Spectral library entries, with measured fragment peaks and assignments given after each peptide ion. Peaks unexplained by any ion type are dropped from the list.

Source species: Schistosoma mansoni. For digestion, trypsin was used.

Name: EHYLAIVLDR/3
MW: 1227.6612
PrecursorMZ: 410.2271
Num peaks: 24
86.095 100 L/I immonium
110.071 13 H immonium
112.087 2 R-NH3 immonium
136.076 8 Y immonium
175.119 47 y1
185.165 11 internal IV-CO
213.160 4 internal IV
249.098 16 b2-H2O
267.108 21 b2
273.120 9 y2-NH3
290.146 17 y2
386.203 5 y3-NH3
403.230 70 y3
412.161 14 b3-H2O
430.172 42 b3
502.299 66 y4
515.259 2 a4
525.245 11 b4-H2O
543.256 16 b4
586.300 5 a5
596.283 6 b5-H2O
614.293 43 b5
615.381 9 y5
727.379 7 b6
Conf.: 99%

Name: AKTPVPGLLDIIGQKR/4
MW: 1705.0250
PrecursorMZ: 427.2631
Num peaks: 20
127.087 10 internal PG-CO
143.118 16 internal GL-CO
155.081 51 internal PG
169.133 9 internal PV-CO
171.113 16 internal GL
175.119 32 y1
197.129 8 internal PV
200.139 22 b2
268.165 40 internal PGL
301.187 11 b3
342.201 7 internal LLD
398.240 26 b4
479.298 18 b5-H2O
488.293 100 y4
496.276 40 internal PGLLD
601.378 90 y5
609.358 9 internal PGLLDI
714.460 43 y6
829.491 87 y7
942.569 57 y8
Conf.: 99%

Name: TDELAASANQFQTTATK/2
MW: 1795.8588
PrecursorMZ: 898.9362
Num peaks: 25
129.102 23 y1-H2O
130.086 12 y1-NH3
147.112 16 y1
189.087 25 a2
215.138 12 internal EL-CO
217.081 87 b2
243.134 16 internal EL
245.076 27 internal DE
248.160 16 y2
319.197 15 y3
328.113 15 b3-H2O
346.124 100 b3
358.160 25 internal DEL
420.245 22 y4
459.207 32 b4
521.292 40 y5
530.243 15 b5
632.326 15 y6-NH3
649.350 23 y6
796.421 38 y7
1038.517 22 y9
1109.557 28 y10
1196.590 62 y11
1267.630 32 y12
1338.666 43 y13
Conf.: 99%